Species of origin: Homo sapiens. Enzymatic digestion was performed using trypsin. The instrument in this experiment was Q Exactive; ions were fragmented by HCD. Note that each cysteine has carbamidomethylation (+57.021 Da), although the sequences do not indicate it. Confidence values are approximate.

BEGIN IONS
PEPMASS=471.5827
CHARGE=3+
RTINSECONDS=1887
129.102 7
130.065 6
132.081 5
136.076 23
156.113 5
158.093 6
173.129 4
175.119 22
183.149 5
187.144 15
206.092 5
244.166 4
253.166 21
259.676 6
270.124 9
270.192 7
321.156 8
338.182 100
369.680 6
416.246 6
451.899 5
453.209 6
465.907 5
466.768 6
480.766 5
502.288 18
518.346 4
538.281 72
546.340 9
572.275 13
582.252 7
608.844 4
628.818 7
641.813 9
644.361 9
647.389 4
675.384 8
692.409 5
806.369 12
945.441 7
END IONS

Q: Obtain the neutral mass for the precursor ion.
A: Multiplying (m/z − 1.00728) by 3 gives a neutral mass of 1411.726 Da.

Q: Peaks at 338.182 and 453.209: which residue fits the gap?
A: The difference is 115.027, which corresponds to aspartate (D), residue mass 115.027.

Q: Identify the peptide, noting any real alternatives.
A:
#1 IRLYEREDYR (prob. 99%)

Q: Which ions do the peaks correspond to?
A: 175.119 is y1, 338.182 is y2, 453.209 is y3, 582.252 is y4, 369.680 is y5++, 572.275 is y8++, 270.192 is b2, 546.340 is b4, 675.384 is b5, 416.246 is b6++, 480.766 is b7++, 538.281 is b8++, 158.093 is y1-NH3, 321.156 is y2-NH3, 641.813 is y9-NH3++, 253.166 is b2-NH3, 518.346 is a4, 647.389 is a5, 465.907 is p-NH3+++, 136.076 is imm. Y